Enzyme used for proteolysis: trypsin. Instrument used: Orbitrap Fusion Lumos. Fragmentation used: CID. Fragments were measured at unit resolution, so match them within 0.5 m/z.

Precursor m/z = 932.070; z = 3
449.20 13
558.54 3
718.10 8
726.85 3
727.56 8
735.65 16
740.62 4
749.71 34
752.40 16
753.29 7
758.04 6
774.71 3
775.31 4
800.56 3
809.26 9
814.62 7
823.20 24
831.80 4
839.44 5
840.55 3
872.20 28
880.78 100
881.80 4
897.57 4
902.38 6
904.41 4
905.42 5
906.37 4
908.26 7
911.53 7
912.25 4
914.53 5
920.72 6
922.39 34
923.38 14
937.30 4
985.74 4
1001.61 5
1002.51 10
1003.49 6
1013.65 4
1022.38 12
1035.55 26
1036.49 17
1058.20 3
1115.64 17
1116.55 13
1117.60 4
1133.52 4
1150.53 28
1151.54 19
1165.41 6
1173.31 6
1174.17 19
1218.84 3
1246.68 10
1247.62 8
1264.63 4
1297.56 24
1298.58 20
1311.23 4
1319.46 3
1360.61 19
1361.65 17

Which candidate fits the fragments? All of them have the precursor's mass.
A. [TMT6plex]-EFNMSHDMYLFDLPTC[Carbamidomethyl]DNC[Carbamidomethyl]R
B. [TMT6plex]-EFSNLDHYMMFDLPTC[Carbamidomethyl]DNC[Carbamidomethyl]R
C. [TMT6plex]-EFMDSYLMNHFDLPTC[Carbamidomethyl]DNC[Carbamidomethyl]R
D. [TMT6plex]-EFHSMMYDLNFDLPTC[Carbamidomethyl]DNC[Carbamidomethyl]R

C, namely [TMT6plex]-EFMDSYLMNHFDLPTC[Carbamidomethyl]DNC[Carbamidomethyl]R.

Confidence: 99%
Assignments: 880.78 (b12²⁺), 922.39 (y7), 749.71 (b10²⁺), 1150.53 (y9), 1035.55 (y8), 823.20 (b11²⁺), 1297.56 (y10), 1298.58 (y10 isotope), 1151.54 (y9 isotope), 1360.61 (b9), 1036.49 (y8 isotope), 1361.65 (b9 isotope), 1115.64 (b7), 752.40 (b4), 923.38 (y7 isotope), 1116.55 (b7 isotope), 449.20 (y3), 1022.38 (y16²⁺), 1002.51 (b6), 1246.68 (b8), 718.10 (y11²⁺), 1247.62 (b8 isotope), 753.29 (b4 isotope), 1003.49 (b6 isotope), 839.44 (b5), 905.42 (y7-NH3), 985.74 (b14²⁺), 904.41 (y7-H2O), 1133.52 (y9-NH3)